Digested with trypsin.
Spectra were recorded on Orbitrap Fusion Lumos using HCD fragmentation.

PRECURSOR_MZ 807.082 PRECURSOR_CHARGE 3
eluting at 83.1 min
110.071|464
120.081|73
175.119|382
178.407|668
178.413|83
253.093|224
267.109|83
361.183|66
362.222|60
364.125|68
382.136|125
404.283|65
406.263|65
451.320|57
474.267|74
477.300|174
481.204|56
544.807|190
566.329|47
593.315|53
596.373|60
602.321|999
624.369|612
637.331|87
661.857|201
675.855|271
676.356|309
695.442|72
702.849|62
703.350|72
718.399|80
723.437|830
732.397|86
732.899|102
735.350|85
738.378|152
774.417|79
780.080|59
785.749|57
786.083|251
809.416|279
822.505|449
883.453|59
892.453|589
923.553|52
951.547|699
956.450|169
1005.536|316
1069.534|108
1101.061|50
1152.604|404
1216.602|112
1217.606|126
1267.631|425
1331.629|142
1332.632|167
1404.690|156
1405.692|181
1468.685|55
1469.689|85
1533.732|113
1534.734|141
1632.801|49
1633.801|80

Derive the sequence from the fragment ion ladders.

Converting the precursor at m/z 807.082 (3+) to neutral mass gives 2418.224 Da.

y ions in order from the C-terminus, measured from water plus a proton (19.018):
y1 175.119: +156.101 = R
y 361.183: +186.064 = a mass that would fit W, or A + D, or E + G
y 474.267: +113.084 = L/I
y 637.331: +163.064 = Y
y 738.378: +101.047 = T
y 809.416: +71.038 = A
y 956.450: +147.034 = M(+15.99)
y 1069.534: +113.084 = L/I
y 1216.602: +147.068 = F
y 1331.629: +115.027 = D
y 1468.685: +137.056 = H
MH+ exceeds the last y ion by 950.55, corresponding to an unread stretch

b fragments, read from the N-terminus, starting with one proton (1.007):
b1 406.263: +405.256 = T with the terminal +304.21
b2 477.300: +71.037 = A
b3 624.369: +147.069 = F
b4 723.437: +99.068 = V
b5 822.505: +99.068 = V
b6 951.547: +129.042 = E

Result: (tmtpro)-TAFVVEHDFLM(ox)ATYL(186.064 Da)R, incomplete where a mass is shown. I and L are not distinguished.

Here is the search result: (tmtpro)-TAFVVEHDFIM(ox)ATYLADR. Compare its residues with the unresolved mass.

AD weighs 186.064, for the gap of 186.064.
Whole peptide: calculated 2418.221 Da, measured 2418.224.

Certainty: 0.99
Peak assignments:
imm(H) 110.071
imm(F) 120.081
y1 175.119
int HD 253.093
int EH 267.109
y3 361.183
int EHD-18 364.125
int EHD 382.136
b1 406.263
y4 474.267
b2 477.300
int VEHD 481.204
b7^2+ 544.807
b8-18^2+ 593.315
a3 596.373
b8^2+ 602.321
b3 624.369
y5 637.331
b9^2+ 675.855
b9^2+ M+1 676.356
a4 695.442
b4 723.437
b10^2+ 732.397
b10^2+ M+1 732.899
y6 738.378
parent-64^3+ 785.749
y7 809.416
b5 822.505
y8-64 892.453
a6 923.553
b6 951.547
y8 956.450
y9-64 1005.536
y9 1069.534
y10-64 1152.604
y10 1216.602
y10 M+1 1217.606
y11-64 1267.631
y11 1331.629
y11 M+1 1332.632
y12-64 1404.690
y12-64 M+1 1405.692
y12 1468.685
y12 M+1 1469.689
y13-64 1533.732
y13-64 M+1 1534.734
y14-64 1632.801
y14-64 M+1 1633.801